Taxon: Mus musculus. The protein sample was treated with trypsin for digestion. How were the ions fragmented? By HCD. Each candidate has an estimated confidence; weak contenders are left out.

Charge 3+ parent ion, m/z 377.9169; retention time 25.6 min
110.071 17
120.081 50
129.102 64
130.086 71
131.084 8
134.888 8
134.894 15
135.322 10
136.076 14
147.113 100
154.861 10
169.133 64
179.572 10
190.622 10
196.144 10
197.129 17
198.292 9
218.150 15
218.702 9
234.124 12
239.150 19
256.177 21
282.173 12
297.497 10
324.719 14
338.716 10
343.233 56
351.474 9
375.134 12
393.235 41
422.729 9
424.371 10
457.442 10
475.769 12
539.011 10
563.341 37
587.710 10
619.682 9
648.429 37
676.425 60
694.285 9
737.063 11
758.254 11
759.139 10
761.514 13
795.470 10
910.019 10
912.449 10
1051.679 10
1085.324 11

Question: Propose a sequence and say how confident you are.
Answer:
1. VRHIGLIPVK (0.99)

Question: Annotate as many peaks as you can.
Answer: 147.11: y1 +K; 343.23: y3 +PV; 256.18: b2 +VR; 393.24: b3 +H; 563.34: b5 +IG; 282.17: b5++; 676.43: b6 +L; 338.72: b6++; 129.10: y1-H2O; 130.09: y1-NH3; 239.15: b2-NH3; 120.08: b2-NH3++; 648.43: a6; 169.13: int PV-CO; 197.13: int PV; 110.07: immonium H

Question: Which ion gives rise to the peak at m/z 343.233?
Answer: m/z 343.233 is assigned as y3, that is, the last 3 residues (PVK), charge 1+.

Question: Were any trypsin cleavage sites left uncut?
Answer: Yes, 1; the enzyme did not cut after R2.